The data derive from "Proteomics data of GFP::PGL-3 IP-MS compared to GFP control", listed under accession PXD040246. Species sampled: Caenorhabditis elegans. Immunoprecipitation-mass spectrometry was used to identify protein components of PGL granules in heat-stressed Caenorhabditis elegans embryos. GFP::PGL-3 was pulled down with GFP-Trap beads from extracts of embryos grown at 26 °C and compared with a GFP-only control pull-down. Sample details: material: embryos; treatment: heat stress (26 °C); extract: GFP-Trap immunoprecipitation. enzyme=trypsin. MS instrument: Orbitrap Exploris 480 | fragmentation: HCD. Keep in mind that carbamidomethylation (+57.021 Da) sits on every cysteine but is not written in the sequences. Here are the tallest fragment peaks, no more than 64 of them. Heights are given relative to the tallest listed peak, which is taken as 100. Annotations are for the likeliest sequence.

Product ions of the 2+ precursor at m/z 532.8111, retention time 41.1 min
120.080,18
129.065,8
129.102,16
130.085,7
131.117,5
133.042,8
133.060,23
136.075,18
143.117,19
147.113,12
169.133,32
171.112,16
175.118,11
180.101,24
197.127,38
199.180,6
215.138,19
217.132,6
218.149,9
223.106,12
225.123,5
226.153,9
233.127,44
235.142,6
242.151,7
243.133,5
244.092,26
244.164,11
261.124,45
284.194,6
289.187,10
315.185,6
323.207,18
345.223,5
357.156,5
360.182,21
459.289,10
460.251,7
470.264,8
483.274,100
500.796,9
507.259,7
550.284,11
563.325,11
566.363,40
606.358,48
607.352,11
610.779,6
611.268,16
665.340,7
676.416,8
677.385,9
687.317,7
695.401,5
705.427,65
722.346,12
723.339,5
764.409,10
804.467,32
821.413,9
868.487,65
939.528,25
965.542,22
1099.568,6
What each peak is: 120.080 = F immonium | 129.102 = y1-H2O | 130.085 = y1-NH3 | 136.075 = Y immonium | 143.117 = internal VA-CO | 147.113 = y1 | 169.133 = a2 | 171.112 = internal VA | 197.127 = b2 | 218.149 = y2 | 233.127 = internal PY-CO | 242.151 = internal VAA | 261.124 = internal PY | 289.187 = y3 | 459.289 = y5 | 483.274 = y9^2 | 507.259 = internal PYVF | 606.358 = y6 | 705.427 = y7 | 868.487 = y8 | 965.542 = y9
Hits: {"VPYVFVAAAK": 0.99}
Modified residues: none; Error: +1.0 ppm; Share of listed intensity explained: 55%; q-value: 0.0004; Source protein: DNA polymerase delta catalytic subunit (F10C2.4, P90829); Protein positions: 892-901; Taxon: Caenorhabditis elegans; Precursor neutral mass: 1063.608 Da; Stretches of unproven order: V6-A7